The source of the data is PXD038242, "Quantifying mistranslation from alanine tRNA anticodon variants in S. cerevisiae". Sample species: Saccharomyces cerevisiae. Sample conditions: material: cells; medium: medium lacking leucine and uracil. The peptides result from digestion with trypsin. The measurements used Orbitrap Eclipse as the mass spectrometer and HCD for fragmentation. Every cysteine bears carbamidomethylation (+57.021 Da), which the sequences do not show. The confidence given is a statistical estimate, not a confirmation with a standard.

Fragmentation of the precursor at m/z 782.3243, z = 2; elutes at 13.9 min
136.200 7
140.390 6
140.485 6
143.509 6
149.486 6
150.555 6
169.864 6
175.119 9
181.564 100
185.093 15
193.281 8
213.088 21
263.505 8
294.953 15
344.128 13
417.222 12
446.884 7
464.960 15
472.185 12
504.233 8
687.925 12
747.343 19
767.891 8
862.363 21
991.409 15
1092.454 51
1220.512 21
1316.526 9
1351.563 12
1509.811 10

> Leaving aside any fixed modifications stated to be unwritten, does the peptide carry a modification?
Nope.

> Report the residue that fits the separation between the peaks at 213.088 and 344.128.
Taking the difference yields 131.040, in agreement with methionine (M), residue mass 131.040.

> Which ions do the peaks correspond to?
y1 +R at 175.119, y4 +GAN at 417.222, y7 +SQD at 747.343, y8 +D at 862.363, y9 +E at 991.409, y10 +T at 1092.454, y11 +Q at 1220.512, y12 +M at 1351.563, b2 +DP at 213.088, b3 +M at 344.128, b4 +Q at 472.185, a2 at 185.093

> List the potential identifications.
DPMQTEDSQDGANR (99%)